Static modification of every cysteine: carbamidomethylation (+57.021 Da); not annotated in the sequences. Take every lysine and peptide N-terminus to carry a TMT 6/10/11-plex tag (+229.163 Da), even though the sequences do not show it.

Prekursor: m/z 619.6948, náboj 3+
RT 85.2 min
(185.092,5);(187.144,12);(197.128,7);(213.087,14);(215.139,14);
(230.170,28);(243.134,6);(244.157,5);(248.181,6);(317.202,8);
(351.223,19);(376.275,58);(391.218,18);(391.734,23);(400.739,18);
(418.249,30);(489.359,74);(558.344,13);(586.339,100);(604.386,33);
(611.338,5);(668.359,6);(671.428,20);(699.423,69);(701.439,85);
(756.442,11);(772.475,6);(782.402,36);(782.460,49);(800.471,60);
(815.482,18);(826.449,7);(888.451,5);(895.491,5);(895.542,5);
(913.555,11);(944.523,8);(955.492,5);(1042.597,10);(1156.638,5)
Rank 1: STPAITLENPDIK
Confidence: almost certain, 99%
Elemental formula: C77[13C]8H143N17[15N]2O26
Calculated monoisotopic mass: 1856.0661 Da
Share of listed intensity explained: 84%
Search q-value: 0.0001
Protein's organism: Mus musculus
Measured neutral mass: 1856.063 Da
Peak annotations: y1 = 376.275 | y2 = 489.359 | y3 = 604.386 | y4 = 701.439 | y4^2 = 351.223 | y5 = 815.482 | y6 = 944.523 | b1 = 317.202 | b2 = 418.249 | b4 = 586.339 | b5 = 699.423 | b6 = 800.471 | b7 = 913.555 | b8 = 1042.597 | b9 = 1156.638 | b6-18 = 782.460 | b7-18 = 895.542 | a4 = 558.344 | a5 = 671.428 | a6 = 772.475 | internal PD-28 = 185.092 | internal IT-28 = 187.144 | internal IT-18 = 197.128 | internal PD = 213.087 | internal IT = 215.139 | internal LE = 243.134 | intact tag = 230.170

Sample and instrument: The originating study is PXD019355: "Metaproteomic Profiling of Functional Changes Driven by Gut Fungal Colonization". The analysed material came from Mus musculus. Sample conditions: material: jejunal tissue. The peptides result from digestion with trypsin. Instrument = Orbitrap Fusion Lumos; fragmentation = HCD.